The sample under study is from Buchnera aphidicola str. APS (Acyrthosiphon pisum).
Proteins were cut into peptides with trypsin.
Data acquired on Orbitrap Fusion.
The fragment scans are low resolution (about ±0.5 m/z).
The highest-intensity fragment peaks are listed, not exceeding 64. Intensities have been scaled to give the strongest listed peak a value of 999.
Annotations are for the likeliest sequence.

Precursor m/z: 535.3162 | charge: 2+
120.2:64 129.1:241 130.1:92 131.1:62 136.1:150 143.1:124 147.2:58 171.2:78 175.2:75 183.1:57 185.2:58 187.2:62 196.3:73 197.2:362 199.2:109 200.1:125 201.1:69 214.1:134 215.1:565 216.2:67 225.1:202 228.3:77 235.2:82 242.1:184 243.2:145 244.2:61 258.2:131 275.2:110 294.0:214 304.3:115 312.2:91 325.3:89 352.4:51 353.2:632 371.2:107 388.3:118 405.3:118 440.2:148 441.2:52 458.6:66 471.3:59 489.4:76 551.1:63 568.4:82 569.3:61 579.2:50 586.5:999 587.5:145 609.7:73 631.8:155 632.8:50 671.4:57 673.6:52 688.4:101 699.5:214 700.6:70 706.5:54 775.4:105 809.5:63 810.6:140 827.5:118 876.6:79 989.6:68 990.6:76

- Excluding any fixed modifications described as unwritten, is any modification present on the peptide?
  None.

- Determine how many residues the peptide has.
  The peptide is 9 residues long.

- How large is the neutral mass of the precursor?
  It is 1068.618 Da, since (m/z − 1.00728) × 2 gives that value.

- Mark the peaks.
  y1 = 147.2, y2 = 275.2, y3 = 388.3, y4 = 489.4, y5 = 586.5, y5(2+) = 294.0, y6 = 699.5, y7 = 827.5, b2 = 243.2, b3 = 371.2, y2-17 = 258.2, y4-18 = 471.3, y5-18 = 568.4, y7-18 = 809.5, y7-17 = 810.6, y7-18(2+) = 405.3, b2-18 = 225.1, b3-18 = 353.2, a2 = 215.1, y5 M+1 = 587.5, y6 M+1 = 700.6

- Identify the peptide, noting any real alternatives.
  1) EIQIPTLQK - 99%

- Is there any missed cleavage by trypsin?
  Zero.

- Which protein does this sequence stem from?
  Chaperone protein DnaJ (dnaJ, O32465), residues 136 to 144.